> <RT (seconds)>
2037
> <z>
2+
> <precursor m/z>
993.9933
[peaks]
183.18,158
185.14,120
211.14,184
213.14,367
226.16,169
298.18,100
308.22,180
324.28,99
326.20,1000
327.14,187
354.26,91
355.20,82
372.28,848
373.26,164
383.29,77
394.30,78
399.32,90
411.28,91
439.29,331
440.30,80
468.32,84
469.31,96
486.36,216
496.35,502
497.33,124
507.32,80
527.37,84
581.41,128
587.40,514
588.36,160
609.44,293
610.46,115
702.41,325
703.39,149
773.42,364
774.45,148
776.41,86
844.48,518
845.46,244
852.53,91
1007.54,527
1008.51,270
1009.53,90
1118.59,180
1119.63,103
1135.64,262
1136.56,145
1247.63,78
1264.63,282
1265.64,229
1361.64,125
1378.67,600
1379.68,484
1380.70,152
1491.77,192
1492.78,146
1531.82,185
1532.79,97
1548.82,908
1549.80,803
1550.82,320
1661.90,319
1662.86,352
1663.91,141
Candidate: DPILGLNEQYAADTNPQK - 99%
Mods: none
Elemental formula: C86H135N23O31
Calculated mass: 1985.9694 Da
Explained intensity: 87%
Backbone bonds with an ion: 14 of 17
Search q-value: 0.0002
Precursor neutral mass: 1985.972 Da
Order taken from the database: D1-P2, P16-K18
Peak labels: 185.14 [a2], 213.14 [b2], 298.18 [a3], 308.22 [b3-H2O], 326.20 [b3], 354.26 [y3-H2O], 372.28 [y3], 373.26 [y3 13C], 411.28 [a4], 439.29 [b4], 440.30 [b4 13C], 468.32 [a5 or y4-H2O], 469.31 [y4-NH3], 486.36 [y4], 496.35 [b5], 497.33 [b5 13C], 581.41 [a6], 587.40 [y5], 588.36 [y5 13C], 609.44 [b6], 610.46 [b6 13C], 702.41 [y6], 703.39 [y6 13C], 773.42 [y7], 774.45 [y7 13C], 844.48 [y8], 845.46 [y8 13C], 852.53 [b8], 1007.54 [y9], 1008.51 [y9 13C], 1118.59 [y10-NH3], 1119.63 [y10-NH3 13C], 1135.64 [y10], 1136.56 [y10 13C], 1247.63 [y11-NH3], 1264.63 [y11], 1265.64 [y11 13C], 1361.64 [y12-NH3], 1378.67 [y12], 1379.68 [y12 13C], 1491.77 [y13], 1492.78 [y13 13C], 1531.82 [y14-NH3], 1532.79 [y14-NH3 13C], 1548.82 [y14], 1549.80 [y14 13C], 1661.90 [y15], 1662.86 [y15 13C]

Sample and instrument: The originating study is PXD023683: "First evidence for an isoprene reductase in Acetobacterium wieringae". Sample details: organism: enrichment culture (Acetobacterium wieringae and Comamonas sp.); material: cells; medium: H2/bicarbonate minimal medium; treatment: no isoprene; time: 10 days. Protease used: trypsin. Peptides were fragmented with HCD and the spectra were recorded on Orbitrap Fusion Lumos. Low-resolution MS/MS; allow 0.5 m/z on fragment masses.